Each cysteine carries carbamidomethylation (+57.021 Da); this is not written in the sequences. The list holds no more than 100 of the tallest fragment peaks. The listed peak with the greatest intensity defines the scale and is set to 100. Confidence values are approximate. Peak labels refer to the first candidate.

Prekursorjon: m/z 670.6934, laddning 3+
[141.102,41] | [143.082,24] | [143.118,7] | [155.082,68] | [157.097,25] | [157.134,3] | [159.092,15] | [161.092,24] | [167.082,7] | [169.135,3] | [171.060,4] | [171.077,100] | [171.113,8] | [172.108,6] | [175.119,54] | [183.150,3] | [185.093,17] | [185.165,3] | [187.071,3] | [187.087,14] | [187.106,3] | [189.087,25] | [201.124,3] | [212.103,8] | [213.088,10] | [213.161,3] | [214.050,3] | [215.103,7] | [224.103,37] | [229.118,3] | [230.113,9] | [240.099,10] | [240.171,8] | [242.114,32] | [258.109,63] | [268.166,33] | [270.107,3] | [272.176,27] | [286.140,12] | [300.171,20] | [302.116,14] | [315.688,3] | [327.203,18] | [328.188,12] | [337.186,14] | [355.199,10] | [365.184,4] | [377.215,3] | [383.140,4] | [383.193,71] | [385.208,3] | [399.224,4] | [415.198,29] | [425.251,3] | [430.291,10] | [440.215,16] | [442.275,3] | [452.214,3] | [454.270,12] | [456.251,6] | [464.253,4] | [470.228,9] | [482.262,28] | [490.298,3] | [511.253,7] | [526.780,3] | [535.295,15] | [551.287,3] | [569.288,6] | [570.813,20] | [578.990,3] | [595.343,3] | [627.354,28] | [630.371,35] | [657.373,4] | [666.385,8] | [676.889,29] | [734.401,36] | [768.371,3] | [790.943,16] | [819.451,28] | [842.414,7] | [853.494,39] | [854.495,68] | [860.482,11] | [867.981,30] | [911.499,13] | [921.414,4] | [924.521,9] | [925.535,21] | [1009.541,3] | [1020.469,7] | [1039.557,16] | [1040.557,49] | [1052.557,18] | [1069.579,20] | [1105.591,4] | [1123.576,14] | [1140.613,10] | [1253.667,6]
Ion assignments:
mz,ion
175.12,y1
430.29,y3
630.37,y5
315.69,y5++
1069.58,y9
535.30,y9++
1140.61,y10
570.81,y10++
627.35,y11++
676.89,y12++
734.40,y13++
790.94,y14++
819.45,y15++
867.98,y16++
578.99,y16+++
911.50,y17++
189.09,b2
842.41,y7-NH3
1052.56,y9-NH3
526.78,y9-NH3++
171.08,b2-H2O
258.11,b3-H2O
161.09,a2
224.10,internal SPG-H2O
242.11,internal SPG
268.17,internal PGL
286.14,internal TSP
328.19,internal LDV
355.20,internal SPGL
383.19,internal PGLD
385.21,internal GLDV
399.22,internal DVIA
440.22,internal PLND
482.26,internal PGLDV
511.25,internal PLNDA
595.34,internal PGLDVI
Rank 1: STSPGLDVIAPLNDAEVRR, 0.99
Modifications: none
Elemental formula: C85H144N26O30
Calculated monoisotopic mass: 2009.0542 Da
Share of listed intensity explained: 53%
Bond coverage: 12 of 18
Residues whose order the peaks leave open: S1-T2, P11-D14, A15-E16, V17-R18

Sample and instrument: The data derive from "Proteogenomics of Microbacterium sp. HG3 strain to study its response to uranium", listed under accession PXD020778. Material from Microbacterium sp. was analysed. Experimental condition: strain: HG3. For digestion, trypsin was used. Mass spectrometer: Q Exactive HF.